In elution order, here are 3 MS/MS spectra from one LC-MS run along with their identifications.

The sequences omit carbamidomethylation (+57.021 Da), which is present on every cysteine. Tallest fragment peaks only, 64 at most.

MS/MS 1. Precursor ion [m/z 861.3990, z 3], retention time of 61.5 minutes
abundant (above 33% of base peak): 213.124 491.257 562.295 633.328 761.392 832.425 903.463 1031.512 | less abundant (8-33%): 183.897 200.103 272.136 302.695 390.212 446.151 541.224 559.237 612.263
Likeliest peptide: GDGDTIATTDTTTETAQAAQAATTNR
How sure: 90%
Molecular formula: C101H168N32O47; Precursor neutral mass: 2581.175 Da; Cleavage: one end was not made by the enzyme; Order not shown by the fragments: G1-T5, A7-A16, T24-R26
Labelled peaks: y3 = 390.212 | y4 = 491.257 | y5 = 562.295 | y6 = 633.328 | y7 = 761.392 | y8 = 832.425 | y9 = 903.463 | y10 = 1031.512 | b5 = 446.151 | b6 = 559.237 | y2-NH3 = 272.136 | b6-H2O = 541.224 | b7-H2O = 612.263 | int AQ = 200.103

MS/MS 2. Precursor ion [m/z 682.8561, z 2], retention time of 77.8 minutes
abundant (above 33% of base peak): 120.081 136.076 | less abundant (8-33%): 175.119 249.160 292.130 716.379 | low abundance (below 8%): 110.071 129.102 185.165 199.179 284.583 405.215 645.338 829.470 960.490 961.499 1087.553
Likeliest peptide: YLEELAGLYHR selected as M+1
How sure: 99%
Molecular formula: C63H94N16O18; Precursor neutral mass: 1363.698 Da (M+1 peak); Order not shown by the fragments: Y1-L2, G7-H10
Labelled peaks: y1 = 175.119 | y5 = 645.338 | y6 = 716.379 | y7 = 829.470 | y9 = 1087.553 | a2 = 249.160 | int AGLY = 405.215 | imm. H = 110.071 | imm. Y = 136.076

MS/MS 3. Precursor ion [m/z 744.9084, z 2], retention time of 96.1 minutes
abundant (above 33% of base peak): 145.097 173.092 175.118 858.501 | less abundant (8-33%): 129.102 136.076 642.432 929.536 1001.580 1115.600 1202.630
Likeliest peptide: TALSDAATDLQLIR selected as M+1
How sure: 99%
Molecular formula: C63H110N18O23; Precursor neutral mass: 1487.802 Da (M+1 peak); Order not shown by the fragments: T1-A2, D5-A6, T8-D9, L10-I13
Labelled peaks: y1 = 175.118 | y5 = 642.432 | y7 = 858.501 | y8 = 929.536 | y10 = 1115.600 | y11 = 1202.630 | b2 = 173.092 | a2 = 145.097

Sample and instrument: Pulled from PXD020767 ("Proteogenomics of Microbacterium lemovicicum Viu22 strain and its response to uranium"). The sample was prepared from Microbacterium sp. LEw-1055. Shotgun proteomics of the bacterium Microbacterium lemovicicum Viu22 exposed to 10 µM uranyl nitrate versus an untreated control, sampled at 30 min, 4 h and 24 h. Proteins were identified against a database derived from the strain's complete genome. Recorded for this sample: strain: Viu22. Protein digestion was performed with trypsin. Instrument = Q Exactive HF.